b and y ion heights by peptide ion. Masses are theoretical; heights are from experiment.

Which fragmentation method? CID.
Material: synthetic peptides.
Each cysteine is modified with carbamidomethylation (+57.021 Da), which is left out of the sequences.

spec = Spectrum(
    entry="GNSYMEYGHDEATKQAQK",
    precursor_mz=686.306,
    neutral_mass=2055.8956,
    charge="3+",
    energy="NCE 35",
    mzs=np.array([259.104, 275.171, 301.685, 346.208, 352.208, 422.167, 452.248, 474.267, 520.201, 553.208, 577.714, 578.291, 602.362, 606.802, 642.235, 677.754, 688.334, 703.410, 728.278, 752.855, 774.447, 792.325, 818.375, 845.313, 856.354, 891.873, 899.907, 902.335, 903.489, 943.423, 955.902, 1000.444, 1018.516, 1039.394, 1154.421, 1155.575, 1283.463, 1455.548, 1583.643]),
    intensities=np.array([4, 1, 2, 2, 3, 3, 7, 5, 1, 7, 4, 8, 6, 24, 21, 71, 1, 8, 3, 46, 3, 2, 100, 3, 5, 5, 87, 3, 5, 60, 7, 3, 3, 1, 3, 2, 1, 1, 1]),
    assignment=["b3", "y2", "y5++", "y3", "y6++", "b4", "y8++", "y4", "b9++", "b5", "b10++", "y10++", "y5", "y11++", "b11++", "b12++", "y12++", "y6", "b13++", "y13++", "y7", "b14++", "y14++", "b7", "b15++", "b16++", "y15++", "b8", "y8", "y16++", "b17++", "y17++", "y9", "b9", "b10", "y10", "b11", "b13", "b14"]
)

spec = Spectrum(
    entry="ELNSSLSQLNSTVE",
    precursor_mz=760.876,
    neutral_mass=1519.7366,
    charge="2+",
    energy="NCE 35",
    mzs=np.array([243.134, 247.129, 348.177, 357.177, 435.209, 444.209, 531.241, 549.251, 644.325, 662.336, 731.357, 790.394, 859.416, 877.426, 972.500, 990.510, 1077.542, 1086.543, 1164.574, 1173.575, 1274.622, 1278.617, 1373.691, 1391.701]),
    intensities=np.array([1, 6, 3, 3, 12, 3, 8, 23, 52, 35, 18, 32, 30, 100, 35, 11, 6, 22, 6, 8, 17, 1, 10, 1]),
    assignment=["b2", "y2", "y3", "b3", "y4", "b4", "b5", "y5", "b6", "y6", "b7", "y7", "b8", "y8", "b9", "y9", "y10", "b10", "y11", "b11", "b12", "y12", "b13", "y13"]
)

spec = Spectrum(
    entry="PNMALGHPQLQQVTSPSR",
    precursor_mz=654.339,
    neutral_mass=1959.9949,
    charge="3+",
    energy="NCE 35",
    mzs=np.array([212.103, 262.151, 274.145, 343.143, 359.204, 361.176, 414.181, 446.236, 451.738, 473.732, 508.280, 527.265, 530.274, 547.283, 572.309, 584.286, 594.303, 620.836, 646.352, 658.332, 689.365, 707.867, 717.876, 721.345, 758.390, 774.410, 774.418, 801.906, 809.937, 850.433, 875.457, 893.949, 902.469, 932.478, 946.456, 1015.553, 1059.540, 1143.612, 1187.599, 1240.664, 1315.658, 1434.745, 1618.866]),
    intensities=np.array([17, 1, 1, 13, 9, 2, 9, 15, 3, 7, 5, 11, 11, 68, 3, 2, 20, 93, 41, 7, 4, 29, 48, 37, 7, 79, 79, 7, 78, 1, 100, 1, 11, 59, 4, 9, 4, 1, 5, 11, 1, 1, 1]),
    assignment=["b2", "y2", "y5++", "b3", "y3", "b7++", "b4", "y4", "y8++", "b9++", "y9++", "b5", "b10++", "y5", "y10++", "b6", "b11++", "y11++", "y6", "b12++", "y12++", "b13++", "y13++", "b7", "b14++", "y7", "y14++", "b15++", "y15++", "b16++", "y16++", "b17++", "y8", "y17++", "b9", "y9", "b10", "y10", "b11", "y11", "b12", "y13", "y15"]
)

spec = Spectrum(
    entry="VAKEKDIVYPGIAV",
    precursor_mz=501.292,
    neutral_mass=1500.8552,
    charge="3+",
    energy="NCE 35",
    mzs=np.array([171.113, 189.123, 299.208, 302.207, 336.190, 359.229, 392.732, 428.250, 442.266, 456.282, 523.798, 556.345, 572.324, 600.835, 602.335, 619.345, 657.377, 671.372, 692.895, 718.413, 784.456, 831.497, 883.525, 1046.588, 1074.619, 1143.641, 1203.662]),
    intensities=np.array([1, 4, 1, 1, 1, 1, 1, 1, 3, 1, 2, 1, 1, 2, 1, 1, 45, 1, 100, 1, 1, 1, 1, 1, 1, 1, 1]),
    assignment=["b2", "y2", "b3", "y3", "b6++", "y4", "b7++", "b4", "b8++", "y5", "b9++", "b5", "b10++", "b11++", "y11++", "y6", "b12++", "b6", "b13++", "y7", "b7", "y8", "b8", "b9", "y10", "b10", "y11"]
)

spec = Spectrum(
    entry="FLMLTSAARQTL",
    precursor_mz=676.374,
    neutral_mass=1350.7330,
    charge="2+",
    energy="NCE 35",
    mzs=np.array([233.150, 261.160, 330.195, 361.208, 392.200, 424.235, 480.777, 496.273, 505.284, 517.309, 546.298, 560.303, 588.346, 602.840, 606.332, 610.826, 659.383, 693.364, 746.416, 764.401, 835.438, 847.463, 960.547, 991.539, 1091.588, 1119.598, 1204.672, 1220.646]),
    intensities=np.array([10, 8, 1, 4, 13, 1, 3, 2, 9, 22, 12, 17, 47, 35, 15, 100, 27, 4, 35, 8, 8, 30, 13, 24, 15, 17, 1, 2]),
    assignment=["y2", "b2", "y6++", "y3", "b3", "y8++", "y9++", "b9++", "b4", "y4", "y10++", "b10++", "y5", "y11++", "b5", "b11++", "y6", "b6", "y7", "b7", "b8", "y8", "y9", "b9", "y10", "b10", "y11", "b11"]
)

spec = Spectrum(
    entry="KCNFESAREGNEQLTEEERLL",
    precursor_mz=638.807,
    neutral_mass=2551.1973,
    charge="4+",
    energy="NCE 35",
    mzs=np.array([202.092, 245.186, 265.668, 289.133, 330.190, 340.147, 383.663, 394.711, 401.287, 403.176, 419.182, 431.860, 445.235, 474.874, 497.232, 517.560, 530.330, 550.244, 555.255, 565.806, 572.623, 588.937, 590.264, 596.302, 630.328, 631.951, 647.286, 659.372, 668.327, 674.966, 679.287, 687.349, 711.807, 717.350, 755.365, 766.319, 770.013, 775.836, 780.381, 788.415, 807.708, 808.708, 832.378, 837.356, 882.902, 889.463, 893.950, 937.466, 947.423, 993.457, 1002.547, 1075.522, 1076.466, 1122.500, 1130.605, 1132.543, 1179.521, 1373.691, 1422.607]),
    intensities=np.array([1, 2, 1, 1, 1, 2, 1, 2, 4, 1, 1, 1, 9, 4, 2, 11, 14, 3, 19, 2, 5, 28, 7, 6, 66, 3, 3, 19, 1, 15, 2, 1, 10, 2, 3, 4, 50, 25, 3, 13, 100, 96, 28, 7, 13, 12, 16, 1, 4, 1, 1, 1, 1, 1, 1, 1, 1, 1, 1]),
    assignment=["b3++", "y2", "y4++", "b2", "y5++", "b5++", "b6++", "y6++", "y3", "b3", "b7++", "b11+++", "y7++", "b12+++", "b8++", "b13+++", "y4", "b4", "b14+++", "y9++", "y14+++", "b15+++", "b10++", "y15+++", "y10++", "b16+++", "b11++", "y5", "y17+++", "b17+++", "b5", "y11++", "b12++", "y18+++", "y19+++", "b6", "b19+++", "b13++", "y13++", "y6", "b20+++", "y20+++", "b14++", "b7", "b15++", "y7", "y15++", "y16++", "b16++", "b8", "y8", "y18++", "b18++", "b9", "y9", "y19++", "b10", "y11", "b12"]
)